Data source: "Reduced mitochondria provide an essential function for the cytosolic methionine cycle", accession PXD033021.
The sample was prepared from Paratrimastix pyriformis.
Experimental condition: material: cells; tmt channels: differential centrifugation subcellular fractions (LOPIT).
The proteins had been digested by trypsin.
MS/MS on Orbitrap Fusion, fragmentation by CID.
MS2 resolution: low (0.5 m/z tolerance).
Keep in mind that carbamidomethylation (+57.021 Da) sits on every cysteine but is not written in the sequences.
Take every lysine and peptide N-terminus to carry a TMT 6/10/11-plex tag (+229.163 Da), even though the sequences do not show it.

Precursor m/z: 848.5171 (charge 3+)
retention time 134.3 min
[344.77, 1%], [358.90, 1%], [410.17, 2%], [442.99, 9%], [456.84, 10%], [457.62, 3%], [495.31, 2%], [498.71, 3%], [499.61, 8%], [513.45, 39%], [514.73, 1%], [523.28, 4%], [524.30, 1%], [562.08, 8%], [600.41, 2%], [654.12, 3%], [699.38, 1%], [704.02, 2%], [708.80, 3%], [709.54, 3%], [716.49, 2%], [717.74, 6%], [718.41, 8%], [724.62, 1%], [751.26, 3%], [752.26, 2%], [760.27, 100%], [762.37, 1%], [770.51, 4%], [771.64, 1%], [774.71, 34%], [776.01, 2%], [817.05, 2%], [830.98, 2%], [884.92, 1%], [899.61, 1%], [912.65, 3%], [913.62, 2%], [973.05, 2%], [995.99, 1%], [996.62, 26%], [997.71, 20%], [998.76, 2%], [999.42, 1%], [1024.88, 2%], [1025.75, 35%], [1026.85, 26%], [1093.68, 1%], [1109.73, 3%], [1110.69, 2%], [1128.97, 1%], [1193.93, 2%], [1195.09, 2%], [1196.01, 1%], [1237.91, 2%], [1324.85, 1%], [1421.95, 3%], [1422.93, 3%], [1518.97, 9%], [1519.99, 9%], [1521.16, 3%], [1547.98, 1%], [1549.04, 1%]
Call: EKPVIPPSQLPEAVQALIR
Probability: 99%
Other possibilities: none
PTMs: only the fixed ones | Monoisotopic mass: 2542.5252 Da | Explained intensity: 79% | Bonds covered: 9 of 18 | Protein match: Poly [ADP-ribose] polymerase (PAPYR_5894, A0ABQ8UHS5) | Location: 126-144 | Protein's organism: Paratrimastix pyriformis
Peaks accounted for: 456.84 -> b4++; 498.71 -> y9++; 513.45 -> b5++; 562.08 -> b6++; 600.41 -> y5; 716.49 -> b2; 760.27 -> y14++; 770.51 -> y7; 771.64 -> y7 13C; 774.71 -> b10++; 912.65 -> b4; 913.62 -> b4 13C; 996.62 -> y9; 997.71 -> y9 13C; 1025.75 -> b5; 1026.85 -> b5 13C; 1109.73 -> y10; 1110.69 -> y10 13C; 1324.85 -> y12; 1421.95 -> y13; 1422.93 -> y13 13C; 1518.97 -> y14; 1519.99 -> y14 13C; 1547.98 -> b10; 1549.04 -> b10 13C